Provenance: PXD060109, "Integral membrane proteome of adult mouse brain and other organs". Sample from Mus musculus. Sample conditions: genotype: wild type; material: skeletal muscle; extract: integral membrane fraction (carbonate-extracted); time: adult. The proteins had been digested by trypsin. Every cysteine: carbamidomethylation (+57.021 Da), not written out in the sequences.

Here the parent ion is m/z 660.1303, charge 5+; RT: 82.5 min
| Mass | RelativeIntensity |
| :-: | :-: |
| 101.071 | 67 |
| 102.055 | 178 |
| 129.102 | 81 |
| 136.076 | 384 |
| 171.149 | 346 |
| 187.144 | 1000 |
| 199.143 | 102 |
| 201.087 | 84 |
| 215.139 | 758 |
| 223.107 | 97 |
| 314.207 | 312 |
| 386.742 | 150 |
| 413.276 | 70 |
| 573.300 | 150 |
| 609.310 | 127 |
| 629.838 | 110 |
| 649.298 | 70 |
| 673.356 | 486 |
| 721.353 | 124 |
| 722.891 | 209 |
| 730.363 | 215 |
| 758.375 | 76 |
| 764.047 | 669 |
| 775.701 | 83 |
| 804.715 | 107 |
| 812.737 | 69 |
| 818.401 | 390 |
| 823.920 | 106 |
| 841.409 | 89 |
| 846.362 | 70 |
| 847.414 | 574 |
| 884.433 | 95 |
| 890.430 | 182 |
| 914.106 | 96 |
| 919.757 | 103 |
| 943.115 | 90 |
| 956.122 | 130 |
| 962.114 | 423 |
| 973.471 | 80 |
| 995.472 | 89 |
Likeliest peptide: TLVVGSAESYTSRPSDSDVSLEEDREALRK - 99%
Monoisotopic mass: 3295.6168 Da | Precursor mass error: -0.5 ppm | Intensity explained: 84% | Cleavages seen: 17 of 29 | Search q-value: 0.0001 | Taxon: Mus musculus | Order not shown by the fragments: T1-L2, S12-R13, P14-D16, S17-D18, E22-D24, R25-K30
Annotation: 386.74 = y6^2, 573.30 = y9^2, 629.84 = y10^2, 673.36 = y11^2, 722.89 = y12^2, 823.92 = y14^2, 973.47 = y17^2, 730.36 = y19^3, 764.05 = y20^3, 818.40 = y21^3, 847.41 = y22^3, 890.43 = y23^3, 914.11 = y24^3, 943.12 = y25^3, 962.11 = y26^3, 215.14 = b2, 314.21 = b3, 413.28 = b4, 129.10 = y1-H2O, 187.14 = a2, 171.15 = internal-VV-CO, 199.14 = internal-VV, 201.09 = internal-AE, 102.06 = imm. E, 136.08 = imm. Y